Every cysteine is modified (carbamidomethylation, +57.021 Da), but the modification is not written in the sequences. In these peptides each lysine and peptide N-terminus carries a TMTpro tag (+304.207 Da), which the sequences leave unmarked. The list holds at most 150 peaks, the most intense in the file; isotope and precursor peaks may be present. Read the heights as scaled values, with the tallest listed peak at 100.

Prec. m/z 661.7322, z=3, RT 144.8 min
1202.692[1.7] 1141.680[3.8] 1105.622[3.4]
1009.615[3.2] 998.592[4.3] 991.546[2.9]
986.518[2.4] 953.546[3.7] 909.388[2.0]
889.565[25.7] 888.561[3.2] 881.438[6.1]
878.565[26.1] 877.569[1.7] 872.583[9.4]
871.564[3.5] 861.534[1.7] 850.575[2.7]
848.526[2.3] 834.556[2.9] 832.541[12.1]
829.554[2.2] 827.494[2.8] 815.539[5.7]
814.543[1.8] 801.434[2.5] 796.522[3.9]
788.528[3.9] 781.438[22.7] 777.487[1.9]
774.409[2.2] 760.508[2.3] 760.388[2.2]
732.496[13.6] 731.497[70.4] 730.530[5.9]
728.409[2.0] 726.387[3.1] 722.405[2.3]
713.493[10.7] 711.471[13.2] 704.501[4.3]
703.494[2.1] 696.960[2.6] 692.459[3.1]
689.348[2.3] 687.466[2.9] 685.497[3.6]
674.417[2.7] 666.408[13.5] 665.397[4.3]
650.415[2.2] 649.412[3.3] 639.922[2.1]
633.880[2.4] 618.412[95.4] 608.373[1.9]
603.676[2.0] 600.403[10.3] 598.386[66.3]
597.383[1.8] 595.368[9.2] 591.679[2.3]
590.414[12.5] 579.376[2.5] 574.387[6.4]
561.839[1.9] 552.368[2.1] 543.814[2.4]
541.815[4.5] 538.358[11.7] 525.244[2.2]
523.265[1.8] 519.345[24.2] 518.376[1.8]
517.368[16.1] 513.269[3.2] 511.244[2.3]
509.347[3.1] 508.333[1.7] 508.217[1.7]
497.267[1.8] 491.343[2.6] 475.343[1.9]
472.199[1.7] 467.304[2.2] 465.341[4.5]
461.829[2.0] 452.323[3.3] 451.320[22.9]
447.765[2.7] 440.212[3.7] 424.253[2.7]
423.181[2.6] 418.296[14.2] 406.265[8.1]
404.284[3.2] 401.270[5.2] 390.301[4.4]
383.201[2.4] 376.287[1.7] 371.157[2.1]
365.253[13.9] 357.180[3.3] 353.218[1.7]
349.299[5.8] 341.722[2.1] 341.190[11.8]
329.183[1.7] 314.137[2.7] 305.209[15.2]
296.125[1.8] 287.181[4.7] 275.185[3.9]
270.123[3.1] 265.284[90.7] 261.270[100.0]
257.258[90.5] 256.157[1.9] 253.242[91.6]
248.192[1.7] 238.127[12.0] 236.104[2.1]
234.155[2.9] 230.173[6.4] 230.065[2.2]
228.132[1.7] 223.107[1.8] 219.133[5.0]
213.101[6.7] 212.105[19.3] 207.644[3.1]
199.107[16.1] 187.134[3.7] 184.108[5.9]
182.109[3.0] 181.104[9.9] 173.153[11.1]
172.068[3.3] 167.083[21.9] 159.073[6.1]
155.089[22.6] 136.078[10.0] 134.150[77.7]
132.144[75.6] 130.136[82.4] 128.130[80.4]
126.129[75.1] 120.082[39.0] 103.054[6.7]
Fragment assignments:
120.082  imm F
126.129  tag reporter
128.130  tag reporter
130.136  tag reporter
132.144  tag reporter
134.150  tag reporter
406.265  b1
440.212  int. PNID
447.765  y6(2+)
451.320  y1
452.323  y1 iso1
491.343  a2
519.345  b2
538.358  y2
590.414  a3
595.368  y3
600.403  b3-H2O
618.412  b3
666.408  y4
713.493  b4-H2O
731.497  b4
732.496  b4 iso1
781.438  y5
850.575  a5
878.565  b5
991.546  y7-NH3
1105.622  y8
Sequence: TLVLFPNIDAGSK, very high, 99%
Modifications: only the fixed ones
Mass error: +2.5 ppm
Intensity explained: 45%
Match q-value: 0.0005
Neutral mass: 1982.175 Da
Order not shown by the fragments: P6-N7
Further peaks fit a co-eluting peptide: IVTITGPTDAIFK/3 at m/z 662.07, with b2 517.368, y2 598.386, y3 711.471, b5 832.541, b6 889.565, b9 1202.692

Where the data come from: Sample source (organism): Cricetulus griseus. Conditions of this sample: run type: fraction series; strain: CHO-K1 GS; material: cells; extract: tryptic peptides, high pH reversed-phase fraction; fraction: fraction 4. Protein digestion was performed with trypsin. Source instrument: timsTOF Pro.